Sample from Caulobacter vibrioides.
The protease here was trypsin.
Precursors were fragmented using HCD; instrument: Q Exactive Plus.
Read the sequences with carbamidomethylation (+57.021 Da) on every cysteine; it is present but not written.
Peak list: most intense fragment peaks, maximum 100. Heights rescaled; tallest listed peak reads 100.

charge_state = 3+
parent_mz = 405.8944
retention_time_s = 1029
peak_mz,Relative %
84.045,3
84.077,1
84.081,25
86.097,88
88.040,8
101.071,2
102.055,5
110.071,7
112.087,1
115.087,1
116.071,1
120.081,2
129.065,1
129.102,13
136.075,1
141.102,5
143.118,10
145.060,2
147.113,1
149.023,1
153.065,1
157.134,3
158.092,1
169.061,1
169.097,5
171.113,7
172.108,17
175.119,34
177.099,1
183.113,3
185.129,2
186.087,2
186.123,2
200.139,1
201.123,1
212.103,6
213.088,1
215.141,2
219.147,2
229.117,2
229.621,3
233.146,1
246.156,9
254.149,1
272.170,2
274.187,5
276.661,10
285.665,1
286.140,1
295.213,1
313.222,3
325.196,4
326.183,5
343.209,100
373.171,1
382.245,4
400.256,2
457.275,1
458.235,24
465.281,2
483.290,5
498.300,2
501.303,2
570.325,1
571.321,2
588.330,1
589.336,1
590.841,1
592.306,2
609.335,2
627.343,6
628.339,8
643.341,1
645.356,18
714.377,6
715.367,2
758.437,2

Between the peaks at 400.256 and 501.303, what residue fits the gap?
For a gap of 101.047, the match is threonine (T), with residue mass 101.048.

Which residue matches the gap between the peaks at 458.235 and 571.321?
The spacing comes out at 113.086. That corresponds to leucine or isoleucine (L/I), residue mass 113.084.

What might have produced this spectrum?
KALSTSGLDPAR [firm, 99%]

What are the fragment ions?
K-NH3 immonium at 84.081, L/I immonium at 86.097, D immonium at 88.040, R-NH3 immonium at 112.087, int. PA-CO at 141.102, int. GL-CO at 143.118, int. SG at 145.060, int. AL-CO at 157.134, y(1)-NH3 at 158.092, int. PA at 169.097, int. GL at 171.113, y(3)^2 at 172.108, y(1) at 175.119, b(2)-NH3 at 183.113, int. AL at 185.129, b(2) at 200.139, int. LS at 201.123, int. DP at 213.088, int. LD at 229.117, y(4)^2 at 229.621, y(2) at 246.156, b(6)-H2O^2 at 285.665, int. GLD at 286.140, b(3)-H2O at 295.213, b(3) at 313.222, y(3)-H2O at 325.196, y(3)-NH3 at 326.183, y(3) at 343.209, int. SGLD at 373.171, b(4)-H2O at 382.245, b(4) at 400.256, y(4) at 458.235, b(5)-H2O at 483.290, b(5) at 501.303, b(6)-H2O at 570.325, y(5) at 571.321, b(6) at 588.330, b(7)-H2O at 627.343, y(6) at 628.339, b(7) at 645.356, y(7) at 715.367, b(8) at 758.437

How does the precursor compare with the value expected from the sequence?
m/z calculated: 405.8946. Resulting error: -0.4 ppm.